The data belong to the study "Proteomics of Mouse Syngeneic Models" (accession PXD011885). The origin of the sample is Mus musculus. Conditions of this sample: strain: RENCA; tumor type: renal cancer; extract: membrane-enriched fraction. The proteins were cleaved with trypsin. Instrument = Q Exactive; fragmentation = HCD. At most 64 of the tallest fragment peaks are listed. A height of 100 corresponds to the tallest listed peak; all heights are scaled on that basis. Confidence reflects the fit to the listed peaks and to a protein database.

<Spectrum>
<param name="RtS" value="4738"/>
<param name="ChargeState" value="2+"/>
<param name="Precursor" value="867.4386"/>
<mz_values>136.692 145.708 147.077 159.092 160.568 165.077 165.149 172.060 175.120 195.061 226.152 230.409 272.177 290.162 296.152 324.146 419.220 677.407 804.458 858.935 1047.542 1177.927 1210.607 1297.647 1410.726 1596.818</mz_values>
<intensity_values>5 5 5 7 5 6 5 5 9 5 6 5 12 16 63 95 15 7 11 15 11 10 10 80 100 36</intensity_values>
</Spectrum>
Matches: {"HWISYNETSSQLLR": 0.99}
Bonds covered: 7 of 13
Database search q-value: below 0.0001
Protein match: Protein THEM6 (Them6, Q80ZW2)
Protein's organism: Mus musculus
Observed mass: 1732.863 Da
Labelled peaks: 159.092 = imm W, 175.120 = y1, 296.152 = a2, 324.146 = b2, 419.220 = b3-H2O, 804.458 = y7, 1047.542 = y9, 1210.607 = y10, 1297.647 = y11, 1410.726 = y12, 1596.818 = y13